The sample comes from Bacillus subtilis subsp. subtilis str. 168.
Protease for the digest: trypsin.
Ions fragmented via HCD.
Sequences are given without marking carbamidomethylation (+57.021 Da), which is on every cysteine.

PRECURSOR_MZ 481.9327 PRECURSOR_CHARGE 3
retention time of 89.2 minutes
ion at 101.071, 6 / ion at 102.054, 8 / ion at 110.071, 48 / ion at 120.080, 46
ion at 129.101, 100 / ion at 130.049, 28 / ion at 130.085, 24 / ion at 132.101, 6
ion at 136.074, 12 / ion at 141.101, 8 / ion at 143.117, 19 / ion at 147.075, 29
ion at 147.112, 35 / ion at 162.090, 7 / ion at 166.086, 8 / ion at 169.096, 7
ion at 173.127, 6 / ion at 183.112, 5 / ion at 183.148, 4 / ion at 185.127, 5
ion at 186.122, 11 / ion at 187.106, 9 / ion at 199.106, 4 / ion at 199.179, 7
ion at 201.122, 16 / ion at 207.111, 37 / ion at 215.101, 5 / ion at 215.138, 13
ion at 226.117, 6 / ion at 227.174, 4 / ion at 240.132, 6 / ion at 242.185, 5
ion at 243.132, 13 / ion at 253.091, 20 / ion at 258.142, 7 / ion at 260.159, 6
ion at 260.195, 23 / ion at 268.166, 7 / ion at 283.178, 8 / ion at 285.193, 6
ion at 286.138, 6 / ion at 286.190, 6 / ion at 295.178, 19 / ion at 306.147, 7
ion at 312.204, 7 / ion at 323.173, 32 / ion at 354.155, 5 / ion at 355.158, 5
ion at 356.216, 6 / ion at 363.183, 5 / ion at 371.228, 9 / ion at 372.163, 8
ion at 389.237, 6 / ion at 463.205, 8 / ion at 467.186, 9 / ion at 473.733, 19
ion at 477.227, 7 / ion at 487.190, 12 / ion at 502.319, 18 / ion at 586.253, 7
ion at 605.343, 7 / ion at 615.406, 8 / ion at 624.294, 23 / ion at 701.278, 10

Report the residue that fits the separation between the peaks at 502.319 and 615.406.
Observed 113.087, residue mass 113.084, matched to leucine or isoleucine (L/I).

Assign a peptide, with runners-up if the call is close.
  SFHDVDKLLEIK | high

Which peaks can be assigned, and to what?
y1+ at 147.11, y2+ at 260.20, y3+ at 389.24, y4+ at 502.32, y5+ at 615.41, y10++ at 605.34, b3+ at 372.16, b4+ at 487.19, b5+ at 586.25, b6+ at 701.28, y1-H2O+ at 129.10, y1-NH3+ at 130.09, y2-H2O+ at 242.19, y3-H2O+ at 371.23, b3-H2O+ at 354.16, a2+ at 207.11, LLE internal at 356.22, HDVD internal at 467.19, immonium E at 102.05, immonium H at 110.07, immonium F at 120.08

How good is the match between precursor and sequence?
Expected m/z 481.9329; deviation -0.5 ppm.

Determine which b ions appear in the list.
b3, b4, b5 and b6.

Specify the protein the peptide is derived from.
HTH-type transcriptional regulator GlnR (glnR, P37582), residues 50 to 61.

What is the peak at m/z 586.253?
At m/z 586.253: b5+, corresponding to the first 5 residues (SFHDV), charge 1+.